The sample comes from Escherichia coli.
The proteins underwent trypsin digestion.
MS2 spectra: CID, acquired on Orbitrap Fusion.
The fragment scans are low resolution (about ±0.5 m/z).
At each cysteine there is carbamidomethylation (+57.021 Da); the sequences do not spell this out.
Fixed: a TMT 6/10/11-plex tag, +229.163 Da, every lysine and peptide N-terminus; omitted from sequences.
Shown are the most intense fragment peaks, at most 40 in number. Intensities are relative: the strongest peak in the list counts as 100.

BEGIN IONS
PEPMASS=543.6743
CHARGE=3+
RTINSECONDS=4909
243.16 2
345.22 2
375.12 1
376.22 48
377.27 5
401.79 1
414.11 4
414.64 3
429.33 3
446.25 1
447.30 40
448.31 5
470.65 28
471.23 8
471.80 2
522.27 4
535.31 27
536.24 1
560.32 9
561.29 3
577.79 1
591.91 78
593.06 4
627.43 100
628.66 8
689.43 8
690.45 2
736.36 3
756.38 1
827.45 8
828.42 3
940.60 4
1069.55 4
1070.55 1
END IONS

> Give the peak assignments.
m/z 376.22: y1+ +K
m/z 447.30: y2+ +A
m/z 560.32: y3+ +L
m/z 689.43: y4+ +E
m/z 345.22: y4++
m/z 756.38: b5+
m/z 827.45: b6+ +A
m/z 414.11: b6++
m/z 940.60: b7+ +I
m/z 470.65: b7++
m/z 1069.55: b8+ +E
m/z 535.31: b8++
m/z 591.91: b9++ +L
m/z 429.33: y2-H2O+
m/z 627.43: b4+ or b10++
m/z 377.27: y1+ isotope
m/z 448.31: y2+ isotope
m/z 561.29: y3+ isotope
m/z 690.45: y4+ isotope
m/z 828.42: b6+ isotope
m/z 1070.55: b8+ isotope

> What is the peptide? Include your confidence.
* VAINEAIELAK, firm

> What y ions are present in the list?
y1, y2, y3 and y4.

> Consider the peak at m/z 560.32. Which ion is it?
The m/z 560.32 peak is y3+, meaning the last 3 residues (LAK), charge 1+.

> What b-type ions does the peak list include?
b5, b6, b7, b8 and b9.